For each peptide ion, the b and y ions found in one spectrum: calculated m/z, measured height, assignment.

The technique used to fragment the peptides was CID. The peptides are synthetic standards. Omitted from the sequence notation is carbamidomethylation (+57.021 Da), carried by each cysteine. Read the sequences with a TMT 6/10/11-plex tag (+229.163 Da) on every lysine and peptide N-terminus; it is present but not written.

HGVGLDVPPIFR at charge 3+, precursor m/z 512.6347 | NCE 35
266.666;200 (y4++), 290.674;300 (b4++), 315.192;5000 (y5++), 347.216;700 (b5++), 364.726;300 (y6++), 404.729;7300 (b6++), 454.264;10000 (b7++), 502.790;400 (b8++), 523.319;300 (b3), 532.324;1000 (y4),
580.340;400 (b4), 629.377;6699 (y5), 693.424;200 (b5), 728.445;500 (y6), 808.451;400 (b6), 843.472;700 (y7), 907.520;1300 (b7)

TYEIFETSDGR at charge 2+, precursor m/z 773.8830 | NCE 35
232.140;3899 (y2), 331.218;1200 (b1), 347.167;200 (y3), 434.199;200 (y4), 494.281;1200 (b2), 535.247;3601 (y5), 623.324;6299 (b3), 664.290;1000 (y6), 736.408;4900 (b4), 811.358;2300 (y7),
883.476;3301 (b5), 924.442;3601 (y8), 1012.519;5898 (b6), 1053.485;1600 (y9), 1113.567;1400 (b7), 1200.599;500 (b8), 1216.548;2400 (y10), 1315.625;10000 (b9), 1372.647;800 (b10)

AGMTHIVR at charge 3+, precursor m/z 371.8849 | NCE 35
175.119;1300 (y1), 262.669;5801 (y4++), 274.187;4199 (y2), 313.193;1300 (y5++), 358.229;1400 (b2), 364.192;4099 (b5++), 387.271;10000 (y3), 407.224;500 (y7++), 420.734;900 (b6++), 470.268;300 (b7++),
489.269;3101 (b3), 524.330;2900 (y4), 590.317;4700 (b4), 625.378;500 (y5), 727.376;400 (b5)

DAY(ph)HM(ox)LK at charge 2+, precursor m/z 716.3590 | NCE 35
345.197;3799 (b1), 376.276;3301 (y1), 387.231;200 (y4++), 416.234;700 (b2), 472.183;800 (b5++), 489.360;1801 (y2), 508.746;100 (y5++), 544.264;300 (y6++), 636.395;10000 (y3), 659.264;2000 (b3),
773.454;1000 (y4), 796.323;1400 (b4), 943.358;600 (b5), 1016.484;500 (y5), 1056.442;1801 (b6), 1087.521;2700 (y6)

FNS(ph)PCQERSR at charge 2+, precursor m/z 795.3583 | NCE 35
262.151;400 (y2), 377.239;900 (b1), 418.252;1700 (y3), 466.722;400 (y7++), 491.282;1500 (b2), 547.295;400 (y4), 550.221;1200 (y8++), 607.243;1700 (y9++), 658.280;600 (b3), 664.786;200 (b8++),
675.353;3301 (y5), 708.302;1300 (b9++), 755.333;10000 (b4), 835.384;100 (y6), 915.363;1000 (b5), 932.437;7998 (y7), 1043.422;400 (b6), 1099.435;600 (y8), 1172.464;1700 (b7), 1213.478;900 (y9),
1328.566;400 (b8), 1415.598;200 (b9)

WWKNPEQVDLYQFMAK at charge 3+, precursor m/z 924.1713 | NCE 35
376.276;2900 (y1), 416.250;1100 (b1), 427.244;100 (y5++), 447.313;2400 (y2), 480.297;600 (b3++), 537.318;1801 (b4++), 578.353;2800 (y3), 585.845;400 (b5++), 602.329;600 (b2), 622.831;1700 (y8++),
650.366;3501 (b6++), 672.365;100 (y9++), 714.395;5498 (b7++), 725.422;4900 (y4), 736.394;1500 (y10++), 763.930;4800 (b8++), 800.916;700 (y11++), 821.443;10000 (b9++), 849.442;500 (y12++), 853.480;3201 (y5),
877.985;8901 (b10++), 906.464;1000 (y13++), 959.587;5498 (b3), 1016.544;3799 (y6), 1023.546;7700 (b12++), 1073.630;1600 (b4), 1085.093;900 (y14++), 1097.080;4600 (b13++), 1129.628;2900 (y7), 1162.601;1801 (b14++),
1170.682;300 (b5), 1178.132;600 (y15++), 1198.119;700 (b15++), 1244.655;2600 (y8), 1299.725;800 (b6), 1343.723;800 (y9), 1427.784;200 (b7), 1471.782;700 (y10), 1526.852;200 (b8), 1600.824;300 (y11),
1641.879;300 (b9), 1697.877;400 (y12), 1754.963;200 (b10), 1811.920;100 (y13), 1918.026;200 (b11)